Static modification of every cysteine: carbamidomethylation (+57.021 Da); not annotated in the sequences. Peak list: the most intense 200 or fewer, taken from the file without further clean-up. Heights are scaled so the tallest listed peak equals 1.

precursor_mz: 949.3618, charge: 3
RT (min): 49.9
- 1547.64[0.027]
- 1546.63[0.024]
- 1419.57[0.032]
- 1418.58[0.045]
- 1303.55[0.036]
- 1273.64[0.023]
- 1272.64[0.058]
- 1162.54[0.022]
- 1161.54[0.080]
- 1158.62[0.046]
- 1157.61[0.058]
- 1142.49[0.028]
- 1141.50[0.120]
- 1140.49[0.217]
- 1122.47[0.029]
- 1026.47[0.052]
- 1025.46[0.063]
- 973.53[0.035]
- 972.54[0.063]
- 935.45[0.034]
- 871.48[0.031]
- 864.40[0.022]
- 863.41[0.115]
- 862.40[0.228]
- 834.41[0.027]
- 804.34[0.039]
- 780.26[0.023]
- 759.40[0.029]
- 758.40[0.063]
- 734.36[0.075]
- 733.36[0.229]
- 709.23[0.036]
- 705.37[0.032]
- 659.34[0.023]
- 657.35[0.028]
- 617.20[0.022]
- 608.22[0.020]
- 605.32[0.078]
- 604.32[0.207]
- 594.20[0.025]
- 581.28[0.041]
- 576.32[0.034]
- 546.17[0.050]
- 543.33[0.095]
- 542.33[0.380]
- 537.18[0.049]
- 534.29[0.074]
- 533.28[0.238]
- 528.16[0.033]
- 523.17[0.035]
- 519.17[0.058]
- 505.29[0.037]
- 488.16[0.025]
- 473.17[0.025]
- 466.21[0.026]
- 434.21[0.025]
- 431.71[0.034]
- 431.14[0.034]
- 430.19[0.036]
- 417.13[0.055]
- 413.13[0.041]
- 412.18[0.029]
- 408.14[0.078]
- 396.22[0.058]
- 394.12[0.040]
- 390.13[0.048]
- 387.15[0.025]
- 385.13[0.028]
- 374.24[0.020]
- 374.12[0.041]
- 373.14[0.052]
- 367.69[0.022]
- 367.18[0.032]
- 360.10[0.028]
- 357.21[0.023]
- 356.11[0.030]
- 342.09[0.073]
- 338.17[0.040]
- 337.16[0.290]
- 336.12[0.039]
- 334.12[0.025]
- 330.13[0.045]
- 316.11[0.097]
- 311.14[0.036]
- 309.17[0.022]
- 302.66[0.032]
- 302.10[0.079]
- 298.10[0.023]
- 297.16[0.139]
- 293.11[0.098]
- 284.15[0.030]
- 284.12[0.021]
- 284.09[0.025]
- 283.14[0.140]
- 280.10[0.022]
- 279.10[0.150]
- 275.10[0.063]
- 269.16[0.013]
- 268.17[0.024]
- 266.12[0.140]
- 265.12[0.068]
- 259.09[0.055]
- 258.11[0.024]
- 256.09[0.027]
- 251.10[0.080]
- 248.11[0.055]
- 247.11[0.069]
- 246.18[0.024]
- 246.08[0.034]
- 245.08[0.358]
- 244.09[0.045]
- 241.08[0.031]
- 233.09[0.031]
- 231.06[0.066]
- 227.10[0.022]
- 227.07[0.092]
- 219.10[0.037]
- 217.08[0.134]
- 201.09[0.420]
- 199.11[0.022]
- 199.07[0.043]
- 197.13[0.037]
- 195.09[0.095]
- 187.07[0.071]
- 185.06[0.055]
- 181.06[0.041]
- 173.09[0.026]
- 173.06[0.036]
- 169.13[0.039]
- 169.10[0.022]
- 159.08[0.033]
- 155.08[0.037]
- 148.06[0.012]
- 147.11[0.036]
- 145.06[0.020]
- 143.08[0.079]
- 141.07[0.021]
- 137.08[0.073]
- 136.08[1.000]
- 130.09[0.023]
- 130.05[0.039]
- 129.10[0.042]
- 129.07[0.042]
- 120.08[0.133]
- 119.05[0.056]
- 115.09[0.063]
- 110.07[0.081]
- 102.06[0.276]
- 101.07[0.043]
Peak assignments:
101.07,internal GA-CO
102.06,immonium E
110.07,immonium H
115.09,internal AA-CO
129.07,internal GA
136.08,immonium Y
137.08,immonium Y 13C
143.08,internal AA
145.06,internal DG-CO
159.08,internal DA-CO
169.10,internal AP
169.13,internal PV-CO
173.06,internal DG
187.07,internal DA
195.09,b2
197.13,internal PV
201.09,y2-H2O
217.08,internal ED-CO
219.10,y2
227.07,internal ED-H2O
231.06,internal DD
241.08,internal EE-H2O
244.09,internal DGA
245.08,internal ED
246.08,internal ED 13C
251.10,internal YD-CO
258.11,internal GAE
259.09,internal EE
265.12,internal EY-CO
266.12,b3
268.17,internal APV
275.10,internal EY-H2O
279.10,internal YD
280.10,internal YD 13C
293.11,internal EY
297.16,internal GAAP
302.10,internal DDA
302.66,b7++
309.17,a4
316.11,y3-H2O
330.13,internal AEE
334.12,y3
336.12,internal YDG
337.16,b4
338.17,b4 13C
342.09,internal EDD-H2O
356.11,internal EDE-H2O
360.10,internal EDD
367.18,b8++
367.69,b8++ 13C
373.14,internal DGAE
374.12,internal EDE
387.15,y4-H2O
390.13,internal EYD-H2O
394.12,internal DYD
408.14,internal EYD
417.13,internal DDAD
431.14,internal EDDA
431.71,b9++
434.21,b5
505.29,a6
523.17,internal YEDD
533.28,b6
534.29,b6 13C
537.18,internal EEYD
576.32,a7
604.32,b7
605.32,b7 13C
617.20,y6-H2O
705.37,a8
733.36,b8
734.36,b8 13C
834.41,a9
862.40,b9
863.41,b9 13C
1025.46,b10
1026.47,b10 13C
1140.49,b11
1141.50,b11 13C
1142.49,b11 13C2
1418.58,b13
1546.63,b15
1547.64,b15 13C
Likeliest peptide: HGAAPVAEEYDYDGAEDEYEDDADEA, probability 99%
Mods: none
Molecular formula: C119H160N28O54
Calculated monoisotopic mass: 2845.0635 Da
Error: +0.0 ppm
Intensity explained: 72%
Cleavages seen: 14 of 25
Observed mass: 2845.064 Da
Residues whose order the peaks leave open: H1-G2, Y12-D13, G14-A15, E16-A23, E25-A26

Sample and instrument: The sample under study is from Synechococcus elongatus PCC 7942 = FACHB-805. The study examines how thylakoid membranes and photosynthetic complexes are formed in the cyanobacterium Synechococcus elongatus PCC 7942. Thylakoid biogenesis was modulated by light: cultures were grown 14 days under growth light or high light, then the high-light culture was moved to low light for 5 days. Thylakoid membrane proteomes were compared across these stages by label-free quantification. Sample details: strain: PCC 7942; material: isolated thylakoid membranes; genotype: wild type; medium: BG11; treatment: growth light (40 µmol photons m-2 s-1); time: 14 days. The digest was prepared with trypsin. Acquisition instrument: Q Exactive.